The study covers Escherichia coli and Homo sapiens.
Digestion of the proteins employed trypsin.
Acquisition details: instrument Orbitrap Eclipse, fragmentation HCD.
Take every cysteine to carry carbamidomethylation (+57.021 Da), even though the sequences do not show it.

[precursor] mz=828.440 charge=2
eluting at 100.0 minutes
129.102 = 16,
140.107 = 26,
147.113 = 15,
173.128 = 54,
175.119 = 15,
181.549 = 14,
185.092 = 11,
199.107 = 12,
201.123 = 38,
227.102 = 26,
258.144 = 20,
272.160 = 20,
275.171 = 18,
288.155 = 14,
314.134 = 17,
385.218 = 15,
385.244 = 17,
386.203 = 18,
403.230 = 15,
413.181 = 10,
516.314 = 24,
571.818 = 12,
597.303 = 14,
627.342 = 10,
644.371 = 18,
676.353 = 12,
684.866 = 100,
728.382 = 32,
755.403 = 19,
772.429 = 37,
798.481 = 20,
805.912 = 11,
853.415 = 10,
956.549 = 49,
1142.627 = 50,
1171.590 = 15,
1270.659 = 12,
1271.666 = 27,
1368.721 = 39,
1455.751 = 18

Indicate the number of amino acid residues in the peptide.
It contains 13 residues.

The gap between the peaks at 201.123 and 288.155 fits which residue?
A difference of 87.032 is observed; it matches serine (S), residue mass 87.032.

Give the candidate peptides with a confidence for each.
- SISPEWK[Propionyl]QQLQQK (90%)

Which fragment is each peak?
y10²⁺ = 684.866, a2 = 173.128, y8 = 1142.627, y7 = 956.549, y10 = 1368.721, b2 = 201.123, y6 = 772.429, y11²⁺ = 728.382, y9 = 1271.666, int(PE) = 227.102, y4 = 516.314, y2-NH3 = 258.144, y11 = 1455.751, y2 = 275.171, y3-NH3 = 386.203, y5 = 644.371, int(SPE) = 314.134, y1-H2O = 129.102, y3-H2O = 385.218, y3 = 403.230, y1 = 147.113, int(PEWK[Propionyl]) = 597.303, b3 = 288.155, y10-NH3²⁺ = 676.353, int(PE-CO) = 199.107, y8²⁺ = 571.818, int(SP) = 185.092, int(PEW) = 413.181, int(PEWK[Propionyl]QQ) = 853.415

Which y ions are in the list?
y1, y2, y3, y4, y5, y6, y7, y8, y9, y10 and y11.

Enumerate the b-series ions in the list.
b2 and b3.

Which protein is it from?
Unconventional myosin-Ic (MYO1C, O00159, Homo sapiens), residues 862 to 874.